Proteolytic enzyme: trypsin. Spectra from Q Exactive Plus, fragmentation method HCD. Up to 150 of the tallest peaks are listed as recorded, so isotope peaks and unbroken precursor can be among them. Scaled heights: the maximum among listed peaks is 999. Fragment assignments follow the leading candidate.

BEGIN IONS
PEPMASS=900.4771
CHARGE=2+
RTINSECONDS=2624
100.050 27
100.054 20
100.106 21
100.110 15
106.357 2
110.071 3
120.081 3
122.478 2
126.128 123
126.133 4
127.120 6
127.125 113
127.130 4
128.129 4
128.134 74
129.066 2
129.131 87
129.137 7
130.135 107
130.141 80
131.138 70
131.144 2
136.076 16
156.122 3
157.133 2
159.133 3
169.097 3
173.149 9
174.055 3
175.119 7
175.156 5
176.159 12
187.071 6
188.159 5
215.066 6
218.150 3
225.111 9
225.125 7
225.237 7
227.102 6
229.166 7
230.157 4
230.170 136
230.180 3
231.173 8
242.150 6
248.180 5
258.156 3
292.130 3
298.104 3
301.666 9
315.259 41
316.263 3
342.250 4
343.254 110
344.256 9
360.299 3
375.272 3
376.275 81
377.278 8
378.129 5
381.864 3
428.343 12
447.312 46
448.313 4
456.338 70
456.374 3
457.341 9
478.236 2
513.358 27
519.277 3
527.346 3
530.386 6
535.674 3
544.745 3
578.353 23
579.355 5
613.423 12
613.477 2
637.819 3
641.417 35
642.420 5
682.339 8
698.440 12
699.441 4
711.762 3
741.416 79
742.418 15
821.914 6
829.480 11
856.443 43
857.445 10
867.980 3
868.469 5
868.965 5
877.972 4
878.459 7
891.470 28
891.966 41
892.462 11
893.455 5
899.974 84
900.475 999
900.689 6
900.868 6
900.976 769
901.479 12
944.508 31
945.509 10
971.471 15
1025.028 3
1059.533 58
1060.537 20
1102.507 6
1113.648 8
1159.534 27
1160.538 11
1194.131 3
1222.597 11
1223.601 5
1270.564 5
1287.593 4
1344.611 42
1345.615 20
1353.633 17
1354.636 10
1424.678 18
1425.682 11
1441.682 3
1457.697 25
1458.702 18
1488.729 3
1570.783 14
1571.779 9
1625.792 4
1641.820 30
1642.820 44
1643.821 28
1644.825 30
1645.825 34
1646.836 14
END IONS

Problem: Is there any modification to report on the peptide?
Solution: Yes. Reportable: a TMT 6/10/11-plex tag on the N-terminus and a TMT 6/10/11-plex tag on K12.

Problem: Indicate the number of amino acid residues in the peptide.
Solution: Number of residues: 12.

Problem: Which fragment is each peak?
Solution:
376.28 → y1
447.31 → y2
578.35 → y3
741.42 → y4
856.44 → y5
971.47 → y6
1102.51 → y7
1159.53 → y8
1287.59 → y9
1344.61 → y10
1457.70 → y11
343.25 → b1
456.34 → b2
513.36 → b3
641.42 → b4
698.44 → b5
829.48 → b6
944.51 → b7
1059.53 → b8
1222.60 → b9
1353.63 → b10
1424.68 → b11
1270.56 → y9-NH3
315.26 → a1
428.34 → a2
613.42 → a4
891.47 → parent-H2O++
891.97 → parent-NH3++
900.48 → parent++
136.08 → Y immonium
230.17 → whole tag
126.13 → tag reporter
126.13 → tag reporter
127.12 → tag reporter
127.13 → tag reporter
127.13 → tag reporter
128.13 → tag reporter
128.13 → tag reporter
129.13 → tag reporter
129.14 → tag reporter
130.14 → tag reporter
130.14 → tag reporter
131.14 → tag reporter
131.14 → tag reporter
231.17 → whole tag 13C
316.26 → a1 13C
344.26 → b1 13C
377.28 → y1 13C
448.31 → y2 13C
457.34 → b2 13C
579.36 → y3 13C
642.42 → b4 13C
699.44 → b5 13C
742.42 → y4 13C
857.45 → y5 13C
892.46 → parent-NH3++ 13C
900.98 → parent++ 13C
901.48 → parent++ 13C2
945.51 → b7 13C
1060.54 → b8 13C
1160.54 → y8 13C
1223.60 → b9 13C
1345.62 → y10 13C
1354.64 → b10 13C
1425.68 → b11 13C
1458.70 → y11 13C

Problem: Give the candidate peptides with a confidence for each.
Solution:
* (+229.16)-LLGQGMDDYMAK(+229.16) | 99%